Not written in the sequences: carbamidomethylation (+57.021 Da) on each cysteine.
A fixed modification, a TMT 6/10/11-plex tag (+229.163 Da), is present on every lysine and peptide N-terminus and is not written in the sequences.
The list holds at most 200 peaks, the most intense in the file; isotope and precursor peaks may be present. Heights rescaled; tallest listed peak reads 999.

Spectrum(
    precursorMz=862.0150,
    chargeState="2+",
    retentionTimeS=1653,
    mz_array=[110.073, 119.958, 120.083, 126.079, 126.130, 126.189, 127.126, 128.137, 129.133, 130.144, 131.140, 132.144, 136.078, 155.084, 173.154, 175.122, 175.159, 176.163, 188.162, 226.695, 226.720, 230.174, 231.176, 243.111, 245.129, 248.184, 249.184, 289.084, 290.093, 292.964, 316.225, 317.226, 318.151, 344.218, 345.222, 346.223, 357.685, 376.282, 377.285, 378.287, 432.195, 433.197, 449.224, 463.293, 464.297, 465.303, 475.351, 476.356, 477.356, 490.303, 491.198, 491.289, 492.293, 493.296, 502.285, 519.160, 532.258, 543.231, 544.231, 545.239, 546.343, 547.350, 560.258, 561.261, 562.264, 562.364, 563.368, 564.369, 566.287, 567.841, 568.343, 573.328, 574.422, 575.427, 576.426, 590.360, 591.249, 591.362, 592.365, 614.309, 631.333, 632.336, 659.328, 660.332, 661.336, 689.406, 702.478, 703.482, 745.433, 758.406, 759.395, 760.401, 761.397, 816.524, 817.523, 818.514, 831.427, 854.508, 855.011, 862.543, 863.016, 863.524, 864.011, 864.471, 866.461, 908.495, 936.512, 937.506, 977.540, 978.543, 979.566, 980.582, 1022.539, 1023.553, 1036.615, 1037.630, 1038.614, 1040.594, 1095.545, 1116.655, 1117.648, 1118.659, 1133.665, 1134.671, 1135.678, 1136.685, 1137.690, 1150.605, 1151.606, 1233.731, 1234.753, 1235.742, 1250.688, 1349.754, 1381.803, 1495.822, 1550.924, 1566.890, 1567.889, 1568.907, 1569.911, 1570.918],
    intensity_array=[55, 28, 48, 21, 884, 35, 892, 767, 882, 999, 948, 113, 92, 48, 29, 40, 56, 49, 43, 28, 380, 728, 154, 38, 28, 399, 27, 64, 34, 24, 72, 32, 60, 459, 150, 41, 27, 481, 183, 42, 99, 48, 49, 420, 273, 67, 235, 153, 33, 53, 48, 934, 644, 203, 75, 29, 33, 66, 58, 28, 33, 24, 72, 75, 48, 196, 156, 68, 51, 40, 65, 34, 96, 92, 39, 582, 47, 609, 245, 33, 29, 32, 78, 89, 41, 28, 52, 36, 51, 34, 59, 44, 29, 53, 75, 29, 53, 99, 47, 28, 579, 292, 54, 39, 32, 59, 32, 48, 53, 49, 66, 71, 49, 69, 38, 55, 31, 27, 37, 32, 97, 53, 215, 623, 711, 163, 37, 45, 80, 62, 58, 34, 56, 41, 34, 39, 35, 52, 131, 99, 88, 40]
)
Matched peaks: 120.083: F immonium, 126.130: reporter, 127.126: reporter, 128.137: reporter, 129.133: reporter, 130.144: reporter, 131.140: reporter, 132.144: reporter isotope, 136.078: Y immonium, 230.174: tag ion, 231.176: tag ion isotope, 316.225: a1, 317.226: a1 isotope, 318.151: int PGY, 344.218: b1, 345.222: b1 isotope, 346.223: b1 2nd isotope, 376.282: y1, 377.285: y1 isotope, 378.287: y1 2nd isotope, 432.195: int PGYN, 433.197: int PGYN isotope, 463.293: a2, 464.297: a2 isotope, 465.303: a2 2nd isotope, 475.351: y2, 476.356: y2 isotope, 477.356: y2 2nd isotope, 490.303: y6++, 491.289: b2, 492.293: b2 isotope, 493.296: b2 2nd isotope, 560.258: int PGYNQ, 562.364: a3, 573.328: b3-NH3, 574.422: y3, 590.360: b3, 659.328: int PGYNQV, 702.478: y4, 703.482: y4 isotope, 816.524: y5, 1036.615: y7, 1133.665: y8
Best candidate: NFVPGYNQVVK, very high, 99%
Modifications: only the fixed ones
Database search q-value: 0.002
Order not fixed by the main ion series: none

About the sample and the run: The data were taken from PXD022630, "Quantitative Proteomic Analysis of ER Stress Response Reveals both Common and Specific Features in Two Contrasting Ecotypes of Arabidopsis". Species: Arabidopsis thaliana. Recorded for this sample: material: whole seedlings. Peptides were generated by digestion with trypsin. Fragmentation was carried out by HCD, with Q Exactive as the instrument.